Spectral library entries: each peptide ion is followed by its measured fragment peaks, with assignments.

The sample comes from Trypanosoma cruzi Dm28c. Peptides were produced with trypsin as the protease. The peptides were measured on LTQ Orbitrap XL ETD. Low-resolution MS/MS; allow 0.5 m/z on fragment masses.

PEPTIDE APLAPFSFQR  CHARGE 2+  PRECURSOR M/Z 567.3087
(175.07, 1)
(183.05, 3)
(211.15, 4)
(217.18, 2)
(240.07, 2)
(264.07, 4) [b3-H2O]
(282.07, 19) [b3]
(283.22, 2)
(296.12, 2)
(325.14, 12) [a4]
(326.20, 2)
(353.19, 23) [b4]
(354.16, 3) [b4 isotope]
(382.37, 2)
(387.83, 2)
(391.30, 14) [y6++]
(397.24, 2)
(402.20, 3)
(403.22, 2)
(417.21, 2)
(426.64, 2)
(432.43, 1)
(439.27, 2)
(440.15, 1)
(445.81, 3)
(450.16, 4)
(451.41, 1)
(453.15, 2)
(461.09, 2)
(473.34, 3)
(474.54, 2)
(477.09, 2)
(480.24, 2)
(482.31, 2)
(487.24, 2)
(488.30, 2)
(490.36, 2)
(495.30, 1)
(500.23, 2)
(504.25, 2)
(505.26, 2)
(511.42, 2)
(513.27, 2)
(517.25, 6)
(520.35, 3)
(521.30, 3)
(522.26, 5)
(523.37, 3)
(524.21, 2)
(526.34, 2)
(527.51, 2)
(528.55, 2)
(530.24, 5)
(531.81, 26) [y9++]
(533.42, 2)
(535.46, 2)
(536.49, 2)
(537.32, 7) [y4]
(538.37, 3) [y4 isotope]
(539.32, 2)
(540.32, 2)
(543.24, 2)
(597.39, 3) [b6]
(630.33, 4)
(635.26, 3)
(644.41, 2)
(655.40, 2)
(662.30, 2)
(663.53, 2)
(674.22, 1)
(684.38, 5)
(685.37, 1)
(698.59, 2)
(701.67, 2)
(703.36, 2)
(710.04, 3)
(711.23, 2)
(712.24, 2)
(716.45, 2)
(722.63, 2)
(742.53, 2)
(750.30, 2)
(757.33, 3)
(758.42, 3)
(759.35, 2)
(766.66, 8)
(777.49, 2)
(781.35, 100) [y6]
(782.36, 34) [y6 isotope]
(791.46, 2)
(792.39, 2)
(793.48, 3)
(831.46, 2)
(852.33, 20) [y7]
(853.41, 10) [y7 isotope]
(880.47, 4)
(887.53, 5)
(888.47, 3)
(965.49, 8) [y8]
(966.59, 5) [y8 isotope]
Assignment confidence: confident, 99%

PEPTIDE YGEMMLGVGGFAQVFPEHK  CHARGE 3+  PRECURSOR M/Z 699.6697
(221.08, 10) [b2]
(284.14, 6) [y2]
(318.08, 6)
(350.09, 17) [b3]
(441.25, 6)
(461.17, 7)
(481.21, 17) [b4]
(492.33, 7) [y4-H2O]
(502.02, 8)
(510.27, 53) [y4]
(511.24, 21) [y4 isotope]
(518.68, 5)
(536.30, 13)
(537.30, 6)
(542.23, 7)
(544.33, 6)
(552.18, 7)
(557.03, 10)
(562.36, 6)
(575.52, 5)
(580.50, 18) [y10++]
(588.36, 8)
(591.90, 13)
(594.33, 10)
(599.31, 6)
(601.35, 6)
(608.92, 75) [y11++]
(610.04, 10)
(612.29, 7) [b5]
(613.43, 8)
(614.46, 8)
(615.34, 8)
(617.27, 11)
(625.14, 10)
(637.51, 6)
(639.25, 9)
(643.25, 7)
(648.75, 5)
(650.45, 8)
(653.66, 6)
(654.45, 8)
(655.41, 10)
(656.46, 9)
(657.33, 43) [y5]
(658.48, 37)
(659.59, 10)
(663.49, 21)
(664.50, 9)
(667.34, 10)
(668.12, 8)
(668.77, 7)
(669.68, 12)
(671.47, 16) [b13++]
(672.52, 8)
(673.45, 7)
(707.26, 5) [b6-H2O]
(716.51, 7)
(724.02, 22)
(725.22, 23) [b6]
(726.33, 11) [b6 isotope]
(732.54, 7)
(735.37, 16)
(743.56, 100) [y14++]
(744.51, 26)
(756.34, 21) [y6]
(757.56, 13)
(779.78, 10)
(780.64, 24)
(781.74, 8)
(784.54, 6)
(790.96, 6)
(806.54, 7)
(809.11, 99) [y15++]
(809.99, 31)
(818.37, 6)
(835.51, 7)
(838.23, 5)
(839.47, 6)
(854.46, 5)
(863.39, 18) [b8-H2O]
(864.45, 9) [b8-H2O isotope]
(867.50, 8) [y7-NH3]
(868.60, 6) [y7-NH3 isotope]
(872.58, 7)
(874.65, 76) [y16++]
(875.49, 37)
(881.42, 15) [b8]
(882.52, 6) [b8 isotope]
(884.41, 9) [y7]
(885.45, 11)
(898.49, 10) [b17-H2O++]
(930.31, 7)
(939.25, 33) [y17++]
(940.06, 15)
(955.46, 11) [y8]
(956.44, 10)
(967.72, 36) [y18++]
(968.65, 24)
(976.42, 9) [b18++]
(1216.64, 6) [y11]
Assignment confidence: confident, 99%

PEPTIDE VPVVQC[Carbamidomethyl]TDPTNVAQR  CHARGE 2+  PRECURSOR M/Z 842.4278
(255.21, 8)
(272.23, 7)
(282.21, 7)
(296.17, 9) [b3]
(367.36, 7) [a4]
(368.52, 6)
(374.38, 15) [y3]
(385.26, 7)
(395.21, 9) [b4]
(396.09, 8)
(397.19, 12)
(421.01, 6)
(424.38, 7)
(436.33, 7)
(442.42, 6)
(454.28, 8)
(472.43, 8)
(473.51, 8)
(476.40, 6)
(493.07, 6)
(509.32, 7)
(523.41, 11) [b5]
(532.34, 11)
(534.41, 11)
(535.35, 11)
(551.26, 11)
(557.20, 7)
(569.44, 7) [y5-H2O]
(570.42, 6)
(571.43, 12)
(578.39, 6)
(579.33, 10)
(584.36, 6)
(602.28, 16)
(620.24, 9)
(630.34, 6)
(647.42, 10)
(648.36, 6)
(649.34, 6)
(655.40, 6) [a6]
(659.48, 8)
(661.16, 6)
(664.35, 15)
(671.36, 10)
(672.45, 8)
(686.66, 9)
(688.23, 59) [y6]
(689.37, 53)
(690.30, 6)
(691.13, 10)
(695.33, 10)
(706.16, 8)
(720.40, 6)
(733.41, 8)
(736.93, 10)
(737.69, 8)
(740.26, 7)
(751.96, 9)
(755.33, 14)
(756.32, 24)
(765.46, 11)
(766.42, 6)
(769.46, 9)
(778.75, 7)
(779.41, 9)
(785.52, 100) [y7]
(786.52, 38) [y7 isotope]
(787.52, 12)
(788.30, 11)
(788.99, 6)
(789.82, 11)
(792.93, 27) [y14++]
(793.71, 24)
(797.41, 16)
(798.54, 37)
(799.48, 13)
(801.60, 8)
(807.11, 15)
(808.30, 7)
(809.17, 10)
(811.43, 7)
(812.61, 9)
(813.51, 7)
(814.33, 7)
(815.35, 15)
(899.68, 35) [b8]
(900.52, 31) [y8]
(901.65, 11) [y8 isotope]
(1001.67, 16) [y9]
(1002.62, 18)
(1141.23, 6)
(1144.60, 6) [y10-NH3]
(1161.54, 31) [y10]
(1162.72, 15) [y10 isotope]
(1163.60, 6)
(1274.03, 7)
(1289.76, 38) [y11]
(1290.67, 9) [y11 isotope]
(1388.78, 15) [y12]
(1488.88, 6)
Assignment confidence: confident, 99%